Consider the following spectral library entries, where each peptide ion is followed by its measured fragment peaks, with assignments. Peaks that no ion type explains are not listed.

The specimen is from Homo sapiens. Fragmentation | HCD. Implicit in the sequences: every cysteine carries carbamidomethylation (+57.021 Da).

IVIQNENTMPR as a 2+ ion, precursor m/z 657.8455
175.12	164 "y1"
185.17	947 "a2"
213.16	893 "b2"
242.15	237 "int(IQ)"
255.15	78 "y2-17"
272.17	535 "y2"
403.22	159 "y3"
486.22	215 "y8-18(2+)"
504.26	94 "y4"
618.31	352 "y5"
747.34	279 "y6"
861.39	999 "y7"
971.44	152 "y8-18"
972.43	400 "y8-17"
989.45	687 "y8"
1102.53	680 "y9"
Certainty: almost certain, 99%

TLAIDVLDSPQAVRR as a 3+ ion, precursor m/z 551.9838
157.13	96 "int(LA-28)"
175.12	137 "y1"
185.13	48 "int(LA)"
187.11	54 "int(DV-28)"
187.15	999 "a2"
215.10	33 "int(DV)"
215.14	357 "b2"
229.12	31 "int(ID)"
286.18	144 "b3"
300.16	108 "int(AID)"
328.19	36 "int(IDV)"
355.21	19 "y6-17(2+)"
363.72	40 "y6(2+)"
398.24	37 "y7-18(2+)"
398.73	21 "y7-17(2+)"
399.23	62 "int(AIDV)"
407.24	869 "y7(2+)"
464.75	44 "y8(2+)"
484.30	30 "y4-17"
521.30	51 "y9(2+)"
570.83	330 "y10(2+)"
612.36	19 "y5-17"
628.35	217 "y11(2+)"
684.89	154 "y12(2+)"
709.41	61 "y6-17"
711.40	22 "y13-18(2+)"
720.41	479 "y13(2+)"
726.44	31 "b7"
796.45	57 "y7-17"
813.47	54 "y7"
911.47	71 "y8-17"
928.50	21 "b9"
1024.56	35 "y9-17"
Certainty: almost certain, 99%

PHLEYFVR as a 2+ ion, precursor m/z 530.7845
110.07	430 "H immonium"
120.08	228 "F immonium"
158.09	43 "y1-17"
175.12	237 "y1"
207.13	111 "a2"
223.16	155 "int(HL-28)"
235.12	844 "b2"
243.14	48 "int(LE)"
251.15	194 "int(HL)"
257.16	54 "y2-17"
348.21	39 "b3"
404.23	50 "y3-17"
406.20	43 "int(LEY)"
421.25	43 "y3"
482.26	265 "y7(2+)"
567.30	35 "y4-17"
584.32	311 "y4"
713.37	533 "y5"
826.45	999 "y6"
963.52	148 "y7"
Certainty: almost certain, 99%

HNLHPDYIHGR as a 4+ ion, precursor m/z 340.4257
110.07	999 "H immonium"
136.08	110 "Y immonium"
158.09	32 "y1-17"
175.12	129 "y1"
185.09	75 "int(PD-28)"
185.11	68 "y3(2+)"
195.09	36 "int(HG)"
213.09	286 "int(PD)"
215.12	48 "y2-17"
232.14	386 "y2"
234.10	42 "b2-18"
235.08	61 "b2-17"
241.65	27 "y4(2+)"
251.10	119 "int(DY-28)"
251.15	40 "int(LH)"
252.11	353 "b2"
279.10	49 "int(DY)"
286.48	34 "y7(3+)"
347.19	540 "b3-18"
352.18	43 "y3-17"
357.67	205 "b6(2+)"
365.20	201 "b3"
369.20	489 "y3"
376.15	154 "int(PDY)"
380.69	41 "y6(2+)"
429.22	30 "y7(2+)"
474.26	60 "a4"
482.29	204 "y4"
502.26	105 "b4"
645.35	199 "y5"
760.38	154 "y6"
Certainty: almost certain, 99%

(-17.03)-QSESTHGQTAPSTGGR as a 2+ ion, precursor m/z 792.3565
102.06	44 "E immonium"
110.07	546 "H immonium"
171.08	53 "a2"
195.09	52 "int(HG)"
289.16	152 "y3"
310.10	46 "b3-18"
328.11	83 "b3"
477.24	43 "y5"
498.18	76 "b5-18"
534.76	357 "y11(2+)"
557.27	56 "y6-17"
574.29	917 "y6"
585.29	91 "y12(2+)"
625.26	165 "a6"
628.80	54 "y13(2+)"
635.24	135 "b6-18"
645.33	305 "y7"
653.25	351 "b6"
710.27	173 "b7"
729.35	40 "y8-17"
746.38	423 "y8"
783.35	250 "p-18(2+)"
783.85	328 "p-17(2+)"
838.33	193 "b8"
857.41	41 "y9-17"
874.44	198 "y9"
914.43	35 "y10-17"
921.36	143 "b9-18"
931.46	999 "y10"
939.38	108 "b9"
992.40	159 "b10-18"
1010.41	226 "b10"
1068.51	186 "y11"
Certainty: almost certain, 99%